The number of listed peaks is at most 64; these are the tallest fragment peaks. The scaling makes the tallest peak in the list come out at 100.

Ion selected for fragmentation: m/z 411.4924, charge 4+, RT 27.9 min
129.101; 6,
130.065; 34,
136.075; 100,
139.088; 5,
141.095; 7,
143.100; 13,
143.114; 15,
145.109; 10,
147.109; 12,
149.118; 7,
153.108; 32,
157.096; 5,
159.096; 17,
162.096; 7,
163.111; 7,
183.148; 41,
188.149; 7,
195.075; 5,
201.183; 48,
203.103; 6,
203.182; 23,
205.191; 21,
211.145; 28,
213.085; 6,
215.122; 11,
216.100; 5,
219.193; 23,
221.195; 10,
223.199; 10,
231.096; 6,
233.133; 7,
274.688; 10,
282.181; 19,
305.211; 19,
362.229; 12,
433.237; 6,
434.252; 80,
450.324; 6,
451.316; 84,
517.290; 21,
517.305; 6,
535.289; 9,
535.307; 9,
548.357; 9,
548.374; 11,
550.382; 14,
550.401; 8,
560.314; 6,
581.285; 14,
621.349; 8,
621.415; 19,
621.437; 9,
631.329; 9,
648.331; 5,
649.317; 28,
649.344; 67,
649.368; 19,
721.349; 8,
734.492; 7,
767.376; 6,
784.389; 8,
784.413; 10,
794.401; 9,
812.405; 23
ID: [+304.2054]-ETNYPLAVK[+304.2054]
P(correct): 99%
Modified residues: an iTRAQ 8-plex tag on the N-terminus and an iTRAQ 8-plex tag on K9; Chemical formula: C61[13C]14H123N17[15N]2O21; Monoisotopic mass: 1641.9551 Da; Precursor error: -8.9 ppm; Bond coverage: 8 of 8; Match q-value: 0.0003; Organism: Felis catus; Measured neutral mass: 1641.940 Da
Peak annotations: 136.08: immonium Y, 282.18: internal PLA, 305.21: intact tag, 434.25: b1, 451.32: y1, 517.29: b2-H2O, 535.31: b2, 550.38: y2, 621.35: a3, 621.42: y3, 631.33: b3-H2O, 649.34: b3, 734.49: y4, 784.41: a4, 794.40: b4-H2O, 812.41: b4

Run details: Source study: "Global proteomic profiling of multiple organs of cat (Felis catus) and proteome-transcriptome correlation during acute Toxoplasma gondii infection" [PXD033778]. Material from Felis catus was analysed. Conditions of this sample: time: 7 days post-infection. The proteins were cleaved with trypsin. Spectra from TripleTOF 5600.